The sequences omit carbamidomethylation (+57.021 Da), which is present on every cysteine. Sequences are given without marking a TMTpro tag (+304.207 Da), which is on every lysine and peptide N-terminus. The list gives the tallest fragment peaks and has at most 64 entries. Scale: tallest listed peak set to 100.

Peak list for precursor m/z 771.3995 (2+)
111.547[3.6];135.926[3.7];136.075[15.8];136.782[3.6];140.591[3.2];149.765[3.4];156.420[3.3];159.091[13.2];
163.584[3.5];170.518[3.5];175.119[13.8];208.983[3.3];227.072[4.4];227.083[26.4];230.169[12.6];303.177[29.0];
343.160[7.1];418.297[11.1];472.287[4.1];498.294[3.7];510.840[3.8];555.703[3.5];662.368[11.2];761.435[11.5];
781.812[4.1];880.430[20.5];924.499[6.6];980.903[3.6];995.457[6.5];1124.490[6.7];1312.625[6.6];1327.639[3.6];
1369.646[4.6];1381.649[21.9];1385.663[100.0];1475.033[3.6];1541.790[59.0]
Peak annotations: {"y1 +R": 175.12, "y2 +Q": 303.18, "y6": 880.43, "y7 +D": 995.46, "y8 +E": 1124.49, "b1 +I": 418.30, "b3 +ED": 662.37, "b4 +V": 761.44, "b5 +Y": 924.50, "p": 1541.79, "immonium Y": 136.08, "immonium W": 159.09}
Likeliest peptide: IEDVYWEQR
Conf.: near certain
Chemical formula: C64[13C]7H105N15[15N]2O21
Theoretical neutral mass: 1540.7846 Da
Precursor mass error: -0.1 ppm
Cleavages seen: 7 of 8
Measured neutral mass: 1540.784 Da
Stretches of unproven order: W6-E7

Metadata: Protease for the digest: trypsin. Instrument used: Orbitrap Exploris 480. Where isotope peaks gave a fragment's charge, it was converted to its singly charged m/z.